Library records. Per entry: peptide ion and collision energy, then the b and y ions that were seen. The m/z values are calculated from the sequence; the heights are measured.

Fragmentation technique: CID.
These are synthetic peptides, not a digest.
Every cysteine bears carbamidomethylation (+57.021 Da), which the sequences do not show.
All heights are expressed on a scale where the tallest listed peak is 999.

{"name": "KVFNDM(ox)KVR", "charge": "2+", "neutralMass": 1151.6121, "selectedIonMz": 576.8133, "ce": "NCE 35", "masses": [175.12, 228.17, 274.19, 275.16, 375.24, 376.18, 402.28, 440.22, 463.23, 489.28, 489.76, 512.77, 549.32, 604.31, 664.34, 751.34, 778.39, 879.44, 925.46, 978.51, 1024.52], "heights": [118, 60, 84, 12, 73, 35, 81, 45, 628, 60, 37, 999, 517, 329, 100, 25, 228, 14, 591, 96, 158], "assignment": ["y1", "b2", "y2", "y4 2+", "b3", "b6 2+", "y3", "b7 2+", "y7 2+", "b4", "b8 2+", "y8 2+", "y4", "b5", "y5", "b6", "y6", "b7", "y7", "b8", "y8"]}

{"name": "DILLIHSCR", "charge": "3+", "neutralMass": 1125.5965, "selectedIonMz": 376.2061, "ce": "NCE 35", "masses": [168.08, 175.12, 229.12, 280.12, 335.15, 336.67, 342.20, 353.22, 393.21, 422.18, 449.75, 455.29, 476.75, 506.29, 559.24, 568.37, 672.32, 705.43, 785.41, 792.46], "heights": [1, 19, 129, 7, 6, 50, 29, 19, 68, 8, 999, 11, 9, 32, 3, 4, 3, 1, 1, 1], "assignment": ["y2 2+", "y1", "b2", "y4 2+", "y2", "y5 2+", "b3", "b6 2+", "y6 2+", "y3", "y7 2+", "b4", "b8 2+", "y8 2+", "y4", "b5", "y5", "b6", "y6", "b7"]}

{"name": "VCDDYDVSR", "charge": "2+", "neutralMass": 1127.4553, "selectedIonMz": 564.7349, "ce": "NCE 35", "masses": [175.12, 260.11, 262.15, 361.22, 375.13, 377.67, 435.19, 476.25, 490.16, 515.20, 639.31, 653.22, 754.34, 768.25, 867.32, 869.36, 954.35, 1029.39], "heights": [6, 220, 73, 67, 62, 1, 1, 92, 65, 446, 124, 34, 146, 41, 39, 999, 7, 87], "assignment": ["y1", "b2", "y2", "y3", "b3", "y6 2+", "y7 2+", "y4", "b4", "y8 2+", "y5", "b5", "y6", "b6", "b7", "y7", "b8", "y8"]}

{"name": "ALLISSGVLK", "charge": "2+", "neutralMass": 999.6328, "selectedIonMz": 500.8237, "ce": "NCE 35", "masses": [147.11, 185.13, 252.16, 260.20, 298.21, 352.22, 359.27, 408.76, 411.30, 416.29, 465.31, 503.32, 585.36, 590.35, 642.38, 703.43, 741.45, 816.52, 854.53, 929.60], "heights": [10, 289, 2, 84, 470, 3, 22, 476, 369, 85, 31, 1, 41, 906, 11, 847, 87, 999, 72, 4], "assignment": ["y1", "b2", "y5 2+", "y2", "b3", "y7 2+", "y3", "y8 2+", "b4", "y4", "y9 2+", "y5", "b6", "y6", "b7", "y7", "b8", "y8", "b9", "y9"]}

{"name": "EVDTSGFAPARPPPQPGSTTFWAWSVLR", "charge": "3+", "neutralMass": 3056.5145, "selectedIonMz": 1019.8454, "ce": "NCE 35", "masses": [288.20, 344.15, 387.27, 445.19, 459.25, 474.30, 532.22, 566.28, 589.25, 633.84, 660.38, 663.33, 705.86, 711.85, 731.42, 736.31, 754.39, 775.88, 807.35, 818.42, 824.41, 852.92, 866.94, 896.44, 904.40, 915.47, 917.50, 946.96, 975.44, 997.48, 1064.57, 1071.02, 1131.54, 1164.06, 1165.62, 1199.58, 1228.60, 1266.66, 1292.62, 1336.13, 1353.69, 1410.72, 1422.70, 1507.77, 1550.76, 1635.83, 1732.88, 1926.99, 1993.96], "heights": [2, 6, 24, 27, 12, 95, 29, 4, 16, 26, 162, 27, 6, 24, 165, 137, 830, 259, 375, 14, 14, 26, 66, 72, 20, 40, 261, 104, 75, 106, 185, 58, 999, 158, 172, 136, 14, 102, 116, 97, 46, 21, 6, 371, 212, 20, 15, 10, 1], "assignment": ["y2", "b3", "y3", "b4", "y7 2+", "y4", "b5", "b11 2+", "b6", "y10 2+", "y5", "b13 2+", "y12 2+", "b14 2+", "y6", "b7", "y13 2+", "b15 2+", "b8", "y14 2+", "b16 2+", "b17 2+", "y15 2+", "b18 2+", "b9", "y16 2+", "y7", "b19 2+", "b10", "b20 2+", "y8", "b21 2+", "b11", "b22 2+", "y9", "b23 2+", "b12", "y10", "b24 2+", "b25 2+", "y11", "y12", "b14", "y13", "b15", "y14", "y15", "y17", "b20"]}

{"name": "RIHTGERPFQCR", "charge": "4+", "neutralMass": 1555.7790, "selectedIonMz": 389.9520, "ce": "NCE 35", "masses": [136.42, 168.08, 170.10, 175.12, 189.11, 204.13, 232.11, 232.13, 254.65, 270.19, 283.16, 284.16, 288.48, 305.64, 316.51, 331.50, 335.15, 350.50, 354.17, 365.53, 384.19, 407.25, 408.22, 425.74, 429.87, 432.22, 463.21, 467.57, 474.26, 496.74, 508.30, 525.25, 547.80, 565.32, 575.77, 610.28, 611.83, 644.30, 691.84, 694.36, 700.85, 707.33, 850.46, 863.43, 1049.49], "heights": [2, 5, 4, 117, 2, 341, 117, 117, 117, 317, 36, 40, 12, 39, 11, 5, 359, 180, 369, 72, 15, 508, 852, 145, 93, 159, 460, 38, 16, 703, 528, 999, 91, 4, 898, 96, 65, 11, 56, 11, 1, 157, 1, 1, 1], "assignment": ["b3 3+", "y2 2+", "b4 3+", "y1", "b5 3+", "b3 2+", "y3 2+", "b6 3+", "b4 2+", "b2", "b5 2+", "b7 3+", "y6 3+", "y4 2+", "b8 3+", "y7 3+", "y2", "y8 3+", "y5 2+", "b9 3+", "y9 3+", "b3", "b10 3+", "b7 2+", "y10 3+", "y6 2+", "y3", "y11 3+", "b8 2+", "y7 2+", "b4", "y8 2+", "b9 2+", "b5", "y9 2+", "y4", "b10 2+", "y10 2+", "b11 2+", "b6", "y11 2+", "y5", "b7", "y6", "y8"]}

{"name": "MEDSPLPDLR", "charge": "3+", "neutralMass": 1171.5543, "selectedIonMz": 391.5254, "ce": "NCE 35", "masses": [175.12, 202.12, 250.65, 261.09, 288.20, 307.19, 376.12, 399.23, 403.23, 456.74, 500.28, 521.26, 560.20, 613.37, 673.29, 770.34], "heights": [14, 2, 999, 20, 106, 160, 25, 3, 63, 13, 897, 37, 406, 20, 179, 1], "assignment": ["y1", "y3 2+", "y4 2+", "b2", "y2", "y5 2+", "b3", "y7 2+", "y3", "y8 2+", "y4", "y9 2+", "b5", "y5", "b6", "b7"]}

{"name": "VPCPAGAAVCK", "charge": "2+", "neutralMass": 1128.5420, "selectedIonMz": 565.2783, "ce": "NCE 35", "masses": [197.13, 303.16, 307.14, 338.68, 357.16, 387.20, 406.21, 454.21, 467.22, 477.25, 515.74, 525.25, 548.29, 582.27, 605.31, 653.31, 676.34, 724.34, 773.40, 823.41, 933.43, 983.44, 1030.48], "heights": [36, 5, 62, 2, 221, 29, 29, 12, 526, 55, 999, 67, 167, 12, 92, 23, 68, 44, 793, 66, 249, 49, 17], "assignment": ["b2", "y6 2+", "y2", "y7 2+", "b3", "y8 2+", "y3", "b4", "y9 2+", "y4", "y10 2+", "b5", "y5", "b6", "y6", "b7", "y7", "b8", "y8", "b9", "y9", "b10", "y10"]}

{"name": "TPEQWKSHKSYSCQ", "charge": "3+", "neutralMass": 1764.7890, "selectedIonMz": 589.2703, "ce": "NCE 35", "masses": [199.11, 307.11, 328.15, 385.70, 386.67, 394.14, 429.21, 455.20, 456.21, 497.74, 498.71, 557.20, 561.79, 562.76, 605.30, 642.29, 644.23, 655.80, 686.84, 719.83, 730.35, 770.38, 772.33, 784.35, 810.37, 832.88, 857.42, 909.39, 994.47, 996.42, 1122.57, 1124.52, 1209.60], "heights": [42, 25, 19, 31, 6, 15, 7, 30, 41, 53, 73, 186, 107, 117, 16, 34, 26, 58, 104, 109, 184, 39, 47, 278, 999, 141, 6, 15, 13, 19, 4, 2, 1], "assignment": ["b2", "y2", "b3", "b6 2+", "y6 2+", "y3", "b7 2+", "y7 2+", "b4", "b8 2+", "y8 2+", "y4", "b9 2+", "y9 2+", "b10 2+", "b5", "y5", "y10 2+", "b11 2+", "y11 2+", "b12 2+", "b6", "y6", "y12 2+", "b13 2+", "y13 2+", "b7", "y7", "b8", "y8", "b9", "y9", "b10"]}

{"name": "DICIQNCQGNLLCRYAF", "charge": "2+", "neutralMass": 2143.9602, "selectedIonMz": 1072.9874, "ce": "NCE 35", "masses": [389.15, 400.19, 502.23, 556.29, 557.28, 621.31, 630.29, 701.32, 716.32, 744.33, 758.35, 822.37, 829.40, 873.40, 878.92, 904.37, 942.49, 954.93, 958.93, 990.45, 1015.47, 1032.42, 1056.53, 1089.45, 1113.55, 1203.49, 1241.61, 1316.57, 1401.64, 1429.66, 1515.68, 1589.69, 1643.74, 1745.79, 1756.83, 1916.86, 1979.89], "heights": [51, 22, 46, 119, 28, 6, 38, 27, 328, 26, 20, 54, 199, 120, 69, 69, 144, 226, 380, 999, 52, 94, 143, 19, 179, 36, 80, 158, 112, 143, 161, 78, 89, 29, 9, 2, 1], "assignment": ["b3", "y3", "b4", "y4", "y9 2+", "y10 2+", "b5", "y11 2+", "y5", "b6", "y12 2+", "y13 2+", "y6", "b14 2+", "y14 2+", "b7", "y7", "b15 2+", "y15 2+", "b16 2+", "y16 2+", "b8", "y8", "b9", "y9", "b10", "y10", "b11", "y11", "b12", "y12", "b13", "y13", "b14", "y14", "y15", "b16"]}

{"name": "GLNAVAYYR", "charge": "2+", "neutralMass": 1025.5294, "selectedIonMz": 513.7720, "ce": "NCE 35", "masses": [171.11, 175.12, 285.16, 336.18, 338.18, 356.19, 428.72, 455.26, 485.26, 501.25, 526.30, 572.28, 671.35, 689.36, 742.39, 852.43, 856.43], "heights": [19, 26, 88, 5, 147, 238, 181, 522, 18, 359, 171, 999, 386, 90, 96, 26, 92], "assignment": ["b2", "y1", "b3", "y5 2+", "y2", "b4", "y7 2+", "b5", "y8 2+", "y3", "b6", "y4", "y5", "b7", "y6", "b8", "y7"]}

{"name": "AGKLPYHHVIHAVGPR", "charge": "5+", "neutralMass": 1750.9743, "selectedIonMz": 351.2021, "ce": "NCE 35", "masses": [129.07, 129.08, 136.59, 165.10, 175.12, 185.63, 214.63, 234.15, 250.15, 250.49, 256.48, 257.16, 272.17, 283.51, 302.16, 315.68, 318.68, 329.19, 329.19, 335.19, 370.24, 374.88, 375.22, 384.21, 418.57, 424.76, 428.26, 429.24, 452.74, 461.59, 467.30, 475.27, 493.29, 494.28, 499.28, 499.30, 502.28, 526.63, 541.98, 558.82, 560.99, 561.82, 627.35, 630.36, 636.36, 643.35, 662.87, 748.42, 749.44, 767.42], "heights": [64, 64, 24, 8, 21, 16, 26, 14, 48, 48, 6, 27, 87, 48, 82, 20, 47, 783, 783, 36, 122, 379, 379, 63, 755, 109, 112, 483, 122, 999, 23, 21, 83, 73, 579, 579, 19, 1, 1, 50, 5, 33, 133, 10, 8, 12, 7, 2, 4, 2], "assignment": ["b2", "b3 2+", "y2 2+", "y3 2+", "y1", "b4 2+", "y4 2+", "b5 2+", "y5 2+", "y7 3+", "b7 3+", "b3", "y2", "y8 3+", "b8 3+", "b6 2+", "y6 2+", "y3", "y9 3+", "b9 3+", "b4", "y10 3+", "y7 2+", "b7 2+", "b11 3+", "y8 2+", "y4", "y11 3+", "b8 2+", "y12 3+", "b5", "b13 3+", "y9 2+", "b14 3+", "y13 3+", "y5", "b9 2+", "b15 3+", "y14 3+", "b10 2+", "y15 3+", "y10 2+", "b11 2+", "b6", "y6", "y11 2+", "b12 2+", "y13 2+", "y7", "b7"]}